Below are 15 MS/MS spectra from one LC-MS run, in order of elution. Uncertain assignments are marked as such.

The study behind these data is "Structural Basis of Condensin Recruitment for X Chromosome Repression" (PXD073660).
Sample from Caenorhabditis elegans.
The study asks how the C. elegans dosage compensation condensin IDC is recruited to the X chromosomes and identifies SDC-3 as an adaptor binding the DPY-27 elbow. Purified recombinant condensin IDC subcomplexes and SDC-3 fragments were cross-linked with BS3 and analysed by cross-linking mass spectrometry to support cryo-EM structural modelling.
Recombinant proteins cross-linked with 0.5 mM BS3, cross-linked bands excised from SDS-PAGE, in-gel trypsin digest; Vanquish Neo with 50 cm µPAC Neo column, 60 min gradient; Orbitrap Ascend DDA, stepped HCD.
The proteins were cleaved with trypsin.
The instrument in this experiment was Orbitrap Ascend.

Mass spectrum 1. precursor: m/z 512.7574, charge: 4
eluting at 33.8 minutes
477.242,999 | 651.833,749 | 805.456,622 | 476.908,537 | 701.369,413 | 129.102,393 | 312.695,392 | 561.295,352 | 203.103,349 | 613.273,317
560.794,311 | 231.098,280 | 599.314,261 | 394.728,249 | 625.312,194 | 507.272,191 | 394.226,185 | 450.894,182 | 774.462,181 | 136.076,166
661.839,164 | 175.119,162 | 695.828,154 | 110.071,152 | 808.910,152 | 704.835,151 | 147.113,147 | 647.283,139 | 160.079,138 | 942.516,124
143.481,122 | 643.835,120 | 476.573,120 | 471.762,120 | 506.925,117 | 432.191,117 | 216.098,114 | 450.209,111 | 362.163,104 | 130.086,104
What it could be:
1. MTAQSQVSW(ox)AHPEYIKR, probability 0.40
Measured neutral mass: 2047.000 Da
Peak labels: [(110.071, "imm(H)"), (136.076, "imm(Y)"), (175.119, "y1"), (216.098, "int QS"), (394.226, "y6-H2O 2+"), (432.191, "b4"), (471.762, "y7 2+"), (599.314, "y9-H2O 2+"), (613.273, "b11-H2O 2+"), (647.283, "b6"), (651.833, "y10 2+"), (701.369, "y11 2+"), (805.456, "y6"), (808.910, "y13 2+"), (942.516, "y7")]

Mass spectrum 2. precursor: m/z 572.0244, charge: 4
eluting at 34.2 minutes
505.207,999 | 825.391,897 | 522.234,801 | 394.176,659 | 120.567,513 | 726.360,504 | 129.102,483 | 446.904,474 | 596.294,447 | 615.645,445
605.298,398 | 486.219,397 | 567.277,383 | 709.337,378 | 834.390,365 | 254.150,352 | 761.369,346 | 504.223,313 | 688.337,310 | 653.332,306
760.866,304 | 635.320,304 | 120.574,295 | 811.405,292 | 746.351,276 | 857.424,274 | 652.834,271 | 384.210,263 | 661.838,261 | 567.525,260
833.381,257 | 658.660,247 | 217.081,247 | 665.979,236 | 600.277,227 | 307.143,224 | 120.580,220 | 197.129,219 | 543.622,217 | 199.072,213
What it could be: unknown
Measured neutral mass: 2284.068 Da

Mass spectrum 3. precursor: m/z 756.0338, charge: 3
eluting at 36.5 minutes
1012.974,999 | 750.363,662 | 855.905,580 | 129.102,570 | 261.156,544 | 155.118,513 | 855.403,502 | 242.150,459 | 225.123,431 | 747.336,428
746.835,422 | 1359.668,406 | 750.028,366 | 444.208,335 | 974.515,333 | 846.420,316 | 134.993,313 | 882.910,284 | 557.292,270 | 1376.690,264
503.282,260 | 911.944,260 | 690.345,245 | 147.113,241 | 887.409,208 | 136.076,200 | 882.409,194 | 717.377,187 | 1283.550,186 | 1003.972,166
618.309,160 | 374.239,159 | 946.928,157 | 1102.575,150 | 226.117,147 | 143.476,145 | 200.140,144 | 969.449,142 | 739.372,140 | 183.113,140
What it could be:
1. (+26)-SKSDIGSADNYQKEVDEINK, probability 0.70
Measured neutral mass: 2265.080 Da
Peak labels: [(129.102, "y1-H2O"), (136.076, "imm(Y)"), (147.113, "y1"), (225.123, "b2-NH3"), (242.150, "b2"), (261.156, "y2"), (374.239, "y3"), (444.208, "b4"), (503.282, "y4"), (557.292, "b5"), (618.309, "y5"), (690.345, "y11 2+"), (717.377, "y6"), (750.028, "precursor-H2O 3+"), (750.363, "precursor-NH3 3+"), (846.420, "y7"), (855.403, "y15 2+"), (855.905, "y15 2+ isotope"), (882.409, "b16 2+"), (882.910, "b16 2+ isotope"), (887.409, "b9"), (911.944, "y16 2+"), (946.928, "b17 2+"), (969.449, "y17 2+"), (974.515, "y8"), (1003.972, "y18-H2O 2+"), (1012.974, "y18 2+"), (1102.575, "y9")]

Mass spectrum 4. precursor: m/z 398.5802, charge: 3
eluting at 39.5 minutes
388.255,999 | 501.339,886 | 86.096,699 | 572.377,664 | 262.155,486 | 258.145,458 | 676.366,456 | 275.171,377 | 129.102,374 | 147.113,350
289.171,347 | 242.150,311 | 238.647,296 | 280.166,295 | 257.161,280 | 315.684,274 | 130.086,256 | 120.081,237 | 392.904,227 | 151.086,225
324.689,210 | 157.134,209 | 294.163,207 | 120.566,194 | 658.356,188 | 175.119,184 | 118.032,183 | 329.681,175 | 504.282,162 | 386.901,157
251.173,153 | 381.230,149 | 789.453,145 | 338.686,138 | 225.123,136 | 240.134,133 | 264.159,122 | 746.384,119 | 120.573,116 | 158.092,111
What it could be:
1. KKELTALLQK with a sodium ion in place of a proton (+21.982 Da) (unlocalised), probability 0.90
Measured neutral mass: 1192.719 Da
Peak labels: [(86.096, "imm(L/I)"), (129.102, "b2 2+"), (130.086, "y1-NH3"), (147.113, "y1"), (242.150, "int LQ"), (251.173, "y4 2+"), (257.161, "y2-H2O"), (258.145, "y2-NH3"), (275.171, "y2"), (338.686, "b6-NH3 2+"), (388.255, "y3"), (392.904, "precursor-NH3 3+"), (501.339, "y4"), (504.282, "b4-NH3"), (572.377, "y5"), (676.366, "b6-NH3"), (789.453, "b7-NH3")]

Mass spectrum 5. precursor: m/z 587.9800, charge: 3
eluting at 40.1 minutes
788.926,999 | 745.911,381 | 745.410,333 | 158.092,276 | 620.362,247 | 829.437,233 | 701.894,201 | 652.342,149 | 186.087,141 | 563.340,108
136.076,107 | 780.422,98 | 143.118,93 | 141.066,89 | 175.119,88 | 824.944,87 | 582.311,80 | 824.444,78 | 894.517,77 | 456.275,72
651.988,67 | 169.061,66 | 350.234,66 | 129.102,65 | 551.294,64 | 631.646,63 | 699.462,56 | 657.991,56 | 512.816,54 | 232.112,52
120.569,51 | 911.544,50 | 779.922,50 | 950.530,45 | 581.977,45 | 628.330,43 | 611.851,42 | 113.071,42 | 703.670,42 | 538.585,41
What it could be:
1. NASSYNTLPDVK(fo)LRR, probability 0.90
Precursor error: +0.7 ppm; Backbone bonds with an ion: 10 of 14; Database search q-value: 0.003; Measured neutral mass: 1760.918 Da; Residues whose order the peaks leave open: P9-D10, V11-R14
Peak labels: [(136.076, "imm(Y)"), (158.092, "a2"), (169.061, "b2-NH3"), (175.119, "y1"), (186.087, "b2"), (350.234, "y5 2+"), (456.275, "y7 2+"), (512.816, "y8 2+"), (563.340, "y9 2+"), (581.977, "precursor-H2O 3+"), (582.311, "precursor-H2O 3+ isotope"), (611.851, "y10-NH3 2+"), (620.362, "y10 2+"), (699.462, "y5"), (701.894, "y11 2+"), (745.410, "y12 2+"), (745.911, "y12 2+ isotope"), (779.922, "y13-H2O 2+"), (788.926, "y13 2+"), (824.444, "y14 2+"), (824.944, "y14 2+ isotope"), (894.517, "y7-NH3"), (911.544, "y7")]

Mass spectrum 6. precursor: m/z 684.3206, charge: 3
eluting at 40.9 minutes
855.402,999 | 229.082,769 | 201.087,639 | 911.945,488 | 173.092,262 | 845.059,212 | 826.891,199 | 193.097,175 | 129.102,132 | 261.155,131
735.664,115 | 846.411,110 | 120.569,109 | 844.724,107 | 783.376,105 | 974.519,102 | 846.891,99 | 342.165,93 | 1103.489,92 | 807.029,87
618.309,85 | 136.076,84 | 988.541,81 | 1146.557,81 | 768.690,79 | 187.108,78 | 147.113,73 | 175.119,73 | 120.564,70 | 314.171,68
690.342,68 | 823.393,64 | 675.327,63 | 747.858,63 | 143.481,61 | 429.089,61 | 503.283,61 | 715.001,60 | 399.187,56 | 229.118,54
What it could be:
1. (+26)-SDIGSADNYQKEVDEINK, probability 0.80
Measured neutral mass: 2049.940 Da
Peak labels: [(129.102, "y1-H2O"), (136.076, "imm(Y)"), (147.113, "y1"), (201.087, "a2"), (229.082, "b2"), (229.118, "int DI"), (261.155, "y2"), (314.171, "a3"), (342.165, "b3"), (399.187, "b4"), (503.283, "y4"), (618.309, "y5"), (690.342, "y11 2+"), (747.858, "y12 2+"), (783.376, "y13 2+"), (826.891, "y14 2+"), (846.891, "y15-NH3 2+"), (855.402, "y15 2+"), (911.945, "y16 2+"), (974.519, "y8")]

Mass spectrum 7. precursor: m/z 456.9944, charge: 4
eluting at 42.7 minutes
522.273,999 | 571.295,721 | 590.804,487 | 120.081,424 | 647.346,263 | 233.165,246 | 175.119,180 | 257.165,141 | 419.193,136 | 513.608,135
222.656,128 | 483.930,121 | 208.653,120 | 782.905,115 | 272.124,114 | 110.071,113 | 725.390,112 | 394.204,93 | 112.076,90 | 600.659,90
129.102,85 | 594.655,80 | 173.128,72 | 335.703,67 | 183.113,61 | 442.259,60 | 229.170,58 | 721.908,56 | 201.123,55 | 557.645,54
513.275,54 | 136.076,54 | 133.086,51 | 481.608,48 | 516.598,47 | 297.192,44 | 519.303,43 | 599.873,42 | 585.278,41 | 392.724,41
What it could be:
1. LFDK(fo)IHC(cam)VNPEIRR, probability 0.85
Precursor error: +1.1 ppm; Backbone bonds with an ion: 11 of 13; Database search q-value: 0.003; Measured neutral mass: 1823.948 Da; Residues whose order the peaks leave open: P10-E11, I12-R13
Peak labels: [(110.071, "imm(H)"), (120.081, "imm(F)"), (175.119, "y1"), (222.656, "y3 2+"), (233.165, "a2"), (272.124, "int DK(fo)"), (335.703, "y5 2+"), (392.724, "y6 2+"), (394.204, "y9 3+"), (419.193, "int FDK(fo)"), (442.259, "y7 2+"), (483.930, "y11 3+"), (522.273, "y8 2+"), (571.295, "y13 3+"), (590.804, "y9 2+"), (647.346, "y10 2+"), (725.390, "y11 2+"), (782.905, "y12 2+")]

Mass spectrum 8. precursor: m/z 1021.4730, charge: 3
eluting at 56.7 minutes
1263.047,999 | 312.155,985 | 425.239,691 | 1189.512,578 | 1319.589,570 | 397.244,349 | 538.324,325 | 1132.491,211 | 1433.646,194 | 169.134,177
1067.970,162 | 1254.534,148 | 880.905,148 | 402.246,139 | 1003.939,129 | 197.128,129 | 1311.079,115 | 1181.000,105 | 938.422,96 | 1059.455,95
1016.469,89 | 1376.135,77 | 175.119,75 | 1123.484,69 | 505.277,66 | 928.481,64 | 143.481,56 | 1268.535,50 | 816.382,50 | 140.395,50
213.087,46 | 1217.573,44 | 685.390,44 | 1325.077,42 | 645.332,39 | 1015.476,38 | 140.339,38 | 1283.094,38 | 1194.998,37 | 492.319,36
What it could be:
1. (+26)-VADILFNEQMDETEVEERNEQDVQR, probability 0.90
Precursor error: +1.2 ppm; Backbone bonds with an ion: 14 of 24; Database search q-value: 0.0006; Measured neutral mass: 3061.397 Da; Residues whose order the peaks leave open: V1-A2, T13-E20, Q21-D22, V23-Q24
Peak labels: [(169.134, "a2"), (175.119, "y1"), (197.128, "b2"), (312.155, "b3"), (397.244, "a4"), (402.246, "y3"), (425.239, "b4"), (538.324, "b5"), (645.332, "y5"), (685.390, "b6"), (816.382, "y13 2+"), (880.905, "y14 2+"), (928.481, "b8"), (938.422, "y15 2+"), (1003.939, "y16 2+"), (1015.476, "precursor-H2O 3+"), (1059.455, "y17-NH3 2+"), (1067.970, "y17 2+"), (1123.484, "y18-H2O 2+"), (1132.491, "y18 2+"), (1181.000, "y19-NH3 2+"), (1189.512, "y19 2+"), (1254.534, "y20-NH3 2+"), (1263.047, "y20 2+"), (1311.079, "y21-NH3 2+"), (1319.589, "y21 2+"), (1376.135, "y22 2+"), (1433.646, "y23 2+")]

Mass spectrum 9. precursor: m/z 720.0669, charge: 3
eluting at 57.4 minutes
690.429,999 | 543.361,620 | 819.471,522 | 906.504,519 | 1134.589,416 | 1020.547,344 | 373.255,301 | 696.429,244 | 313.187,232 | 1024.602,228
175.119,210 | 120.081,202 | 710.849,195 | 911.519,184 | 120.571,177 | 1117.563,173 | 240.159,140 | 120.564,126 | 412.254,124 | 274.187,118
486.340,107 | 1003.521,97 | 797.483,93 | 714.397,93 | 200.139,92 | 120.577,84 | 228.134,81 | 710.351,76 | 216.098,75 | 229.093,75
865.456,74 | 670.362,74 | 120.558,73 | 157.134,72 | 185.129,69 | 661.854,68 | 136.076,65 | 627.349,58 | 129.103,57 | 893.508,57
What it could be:
1. KLAQVK(fo)TNINNSEFGIVVR, probability 0.90
Precursor error: -5.4 ppm; Backbone bonds with an ion: 11 of 18; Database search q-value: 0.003; Measured neutral mass: 2157.179 Da; Residues whose order the peaks leave open: K1-T7, N8-I9
Peak labels: [(120.081, "imm(F)"), (157.134, "int LA-CO"), (175.119, "y1"), (185.129, "int LA"), (200.139, "int QV-CO"), (216.098, "int TN"), (228.134, "int QV"), (229.093, "int NN"), (274.187, "y2"), (313.187, "int LAQ"), (373.255, "y3"), (412.254, "int LAQV"), (486.340, "y4"), (543.361, "y5"), (661.854, "b12-NH3 2+"), (690.429, "y6"), (714.397, "precursor-NH3 3+"), (797.483, "b7"), (819.471, "y7"), (906.504, "y8"), (1003.521, "y9-NH3"), (1020.547, "y9"), (1117.563, "y10-NH3"), (1134.589, "y10")]

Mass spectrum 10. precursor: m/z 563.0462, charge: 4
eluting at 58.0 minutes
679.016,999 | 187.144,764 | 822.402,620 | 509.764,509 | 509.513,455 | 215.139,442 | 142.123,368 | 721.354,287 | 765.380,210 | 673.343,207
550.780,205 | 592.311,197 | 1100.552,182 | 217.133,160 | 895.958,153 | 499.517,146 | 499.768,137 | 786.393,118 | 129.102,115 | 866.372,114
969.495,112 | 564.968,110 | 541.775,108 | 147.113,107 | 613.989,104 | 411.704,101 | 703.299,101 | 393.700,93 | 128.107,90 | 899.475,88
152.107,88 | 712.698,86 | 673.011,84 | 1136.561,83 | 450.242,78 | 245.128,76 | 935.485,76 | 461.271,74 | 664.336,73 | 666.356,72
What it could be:
1. ITPFTFHGVISNITEMK(cam)EK, probability 0.50
2. ITPFTFHGVISNITEMKE(cam)K, probability 0.20
Too few site-determining ions to place the modification firmly.
Measured neutral mass: 2248.156 Da
Peak labels (first sequence): [(129.102, "y1-H2O"), (147.113, "y1"), (187.144, "a2"), (215.139, "b2"), (217.133, "int PF-CO"), (245.128, "int PF"), (411.704, "y6 2+"), (450.242, "y11 3+"), (461.271, "y3"), (509.513, "y17 4+"), (509.764, "y17 4+ isotope"), (592.311, "y4"), (679.016, "y17 3+"), (712.698, "y18 3+"), (721.354, "y5"), (822.402, "y6"), (895.958, "y15 2+"), (935.485, "y7"), (969.495, "y16 2+"), (1136.561, "y9")]

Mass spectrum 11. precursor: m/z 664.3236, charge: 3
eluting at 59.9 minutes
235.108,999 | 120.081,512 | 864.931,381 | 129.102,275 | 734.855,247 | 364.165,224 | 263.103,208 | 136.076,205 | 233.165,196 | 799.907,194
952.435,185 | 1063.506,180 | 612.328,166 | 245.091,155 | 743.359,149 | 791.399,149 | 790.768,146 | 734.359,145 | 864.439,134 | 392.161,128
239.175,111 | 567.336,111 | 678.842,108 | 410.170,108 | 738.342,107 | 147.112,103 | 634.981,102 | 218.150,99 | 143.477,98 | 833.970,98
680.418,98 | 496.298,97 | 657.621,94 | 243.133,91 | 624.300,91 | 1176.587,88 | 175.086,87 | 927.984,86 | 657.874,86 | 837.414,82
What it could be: no peptide assigned
Measured neutral mass: 1989.949 Da

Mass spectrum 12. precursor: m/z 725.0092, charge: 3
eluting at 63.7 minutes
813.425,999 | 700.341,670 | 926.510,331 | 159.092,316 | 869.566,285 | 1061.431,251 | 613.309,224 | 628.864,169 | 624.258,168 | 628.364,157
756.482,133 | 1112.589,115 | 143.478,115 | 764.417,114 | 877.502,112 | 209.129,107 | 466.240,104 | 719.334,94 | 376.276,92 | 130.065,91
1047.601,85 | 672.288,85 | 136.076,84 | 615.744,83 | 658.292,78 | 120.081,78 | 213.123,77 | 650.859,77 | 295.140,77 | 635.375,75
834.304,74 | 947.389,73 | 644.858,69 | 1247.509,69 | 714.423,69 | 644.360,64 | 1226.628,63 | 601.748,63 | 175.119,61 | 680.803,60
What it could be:
1. GNK(cam)DSDC(cam)LNWLLSFSGFR, probability 0.35
2. GNKDSD(cam)C(cam)LNWLLSFSGFR, probability 0.15
3. GNKD(cam)SDC(cam)LNWLLSFSGFR, probability 0.15
4. (cam)-GNKDSDC(cam)LNWLLSFSGFR, probability 0.10
Too few site-determining ions to place the modification firmly.
Measured neutral mass: 2172.006 Da
Peak labels (first sequence): [(120.081, "imm(F)"), (159.092, "imm(W)"), (175.119, "y1"), (466.240, "y4"), (613.309, "y5"), (615.744, "b10-NH3 2+"), (624.258, "b10 2+"), (672.288, "b11-NH3 2+"), (680.803, "b11 2+"), (700.341, "y6"), (719.334, "precursor-NH3 3+"), (813.425, "y7"), (834.304, "b7"), (926.510, "y8"), (947.389, "b8"), (1061.431, "b9"), (1112.589, "y9"), (1226.628, "y10"), (1247.509, "b10")]

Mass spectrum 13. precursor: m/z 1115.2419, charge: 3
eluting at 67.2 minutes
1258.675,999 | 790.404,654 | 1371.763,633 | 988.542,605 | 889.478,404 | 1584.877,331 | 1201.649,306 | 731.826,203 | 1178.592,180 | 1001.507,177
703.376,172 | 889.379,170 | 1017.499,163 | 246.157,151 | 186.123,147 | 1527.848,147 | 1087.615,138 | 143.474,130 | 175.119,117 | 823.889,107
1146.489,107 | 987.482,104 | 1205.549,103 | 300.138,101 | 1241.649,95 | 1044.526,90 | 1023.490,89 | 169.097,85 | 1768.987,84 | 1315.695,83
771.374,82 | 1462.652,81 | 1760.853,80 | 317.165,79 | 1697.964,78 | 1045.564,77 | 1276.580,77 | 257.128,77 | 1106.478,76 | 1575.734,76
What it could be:
1. MK(cam)PGC(cam)EQFAVAADIALGGVLGNVVVSTQDIAR, probability 0.60
2. (cam)-MKPGC(cam)EQFAVAADIALGGVLGNVVVSTQDIAR, probability 0.10
Too few site-determining ions to place the modification firmly.
Measured neutral mass: 3342.704 Da
Peak labels (first sequence): [(175.119, "y1"), (246.157, "y2"), (300.138, "b2-NH3"), (317.165, "b2"), (703.376, "y6"), (731.826, "b13 2+"), (790.404, "y7"), (823.889, "b15 2+"), (889.478, "y8"), (988.542, "y9"), (1087.615, "y10"), (1106.478, "b9"), (1178.592, "b23 2+"), (1201.649, "y11"), (1205.549, "b10"), (1241.649, "y12-NH3"), (1258.675, "y12"), (1276.580, "b11"), (1371.763, "y13"), (1462.652, "b13"), (1527.848, "y15"), (1575.734, "b14"), (1584.877, "y16"), (1697.964, "y17"), (1768.987, "y18")]

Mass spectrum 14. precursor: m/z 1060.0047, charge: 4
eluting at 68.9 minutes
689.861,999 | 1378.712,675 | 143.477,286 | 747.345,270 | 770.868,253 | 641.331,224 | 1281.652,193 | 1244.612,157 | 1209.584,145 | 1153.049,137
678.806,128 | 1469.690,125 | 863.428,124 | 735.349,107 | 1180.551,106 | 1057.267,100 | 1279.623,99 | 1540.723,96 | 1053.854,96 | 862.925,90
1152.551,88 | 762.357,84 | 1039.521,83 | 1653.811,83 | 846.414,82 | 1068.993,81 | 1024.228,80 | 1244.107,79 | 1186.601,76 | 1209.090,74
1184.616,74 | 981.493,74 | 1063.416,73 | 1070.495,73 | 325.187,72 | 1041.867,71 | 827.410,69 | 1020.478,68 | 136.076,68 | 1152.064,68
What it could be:
1. NEQDVQRELEDIALAADEVAELM(ox)TSAPPPQLVGPSAEMR selected as M+1, probability 0.90
Backbone bonds with an ion: 11 of 38; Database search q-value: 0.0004; Measured neutral mass: 4235.990 Da (M+1 peak); Residues whose order the peaks leave open: N1-D11, A16-E18, V19-A26, P29-L31, G33-R39
Peak labels: [(641.331, "y12 2+"), (678.806, "b11 2+"), (689.861, "y13 2+"), (735.349, "b12 2+"), (747.345, "y7"), (762.357, "b13-NH3 2+"), (770.868, "b13 2+"), (827.410, "b14 2+"), (846.414, "y8"), (862.925, "b15 2+"), (863.428, "b15 2+ isotope"), (1020.478, "b18 2+"), (1184.616, "y11"), (1281.652, "y12"), (1378.712, "y13"), (1469.690, "b12"), (1540.723, "b13"), (1653.811, "b14")]

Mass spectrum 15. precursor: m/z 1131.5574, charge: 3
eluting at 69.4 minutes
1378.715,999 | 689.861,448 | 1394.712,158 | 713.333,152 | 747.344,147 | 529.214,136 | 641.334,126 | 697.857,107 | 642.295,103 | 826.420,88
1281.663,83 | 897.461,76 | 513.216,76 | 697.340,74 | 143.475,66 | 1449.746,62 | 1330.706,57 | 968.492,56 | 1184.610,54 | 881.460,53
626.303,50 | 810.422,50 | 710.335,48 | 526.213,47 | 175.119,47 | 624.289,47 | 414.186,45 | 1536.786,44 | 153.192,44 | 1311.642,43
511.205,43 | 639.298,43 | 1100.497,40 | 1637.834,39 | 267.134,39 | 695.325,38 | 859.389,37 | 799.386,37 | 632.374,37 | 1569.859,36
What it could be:
1. (ac)-ELEDIALAADEVAELMTSAPPPQLVGPSAEMR, probability 0.85
Precursor error: -0.7 ppm; Backbone bonds with an ion: 16 of 31; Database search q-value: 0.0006; Measured neutral mass: 3391.650 Da; Residues whose order the peaks leave open: E1-E3, D10-V12, A13-M16, P22-V25, G26-M31
Peak labels: [(175.119, "y1"), (267.134, "b2-H2O"), (414.186, "b3"), (511.205, "b4-H2O"), (529.214, "b4"), (624.289, "b5-H2O"), (632.374, "int PPPQLV"), (641.334, "y12 2+"), (642.295, "b5"), (689.861, "y13 2+"), (695.325, "b6-H2O"), (713.333, "b6"), (747.344, "y7"), (810.422, "y16-H2O 2+"), (826.420, "b7"), (897.461, "b8"), (968.492, "b9"), (1184.610, "y11"), (1281.663, "y12"), (1311.642, "b12"), (1378.715, "y13"), (1449.746, "y14"), (1536.786, "y15"), (1637.834, "y16")]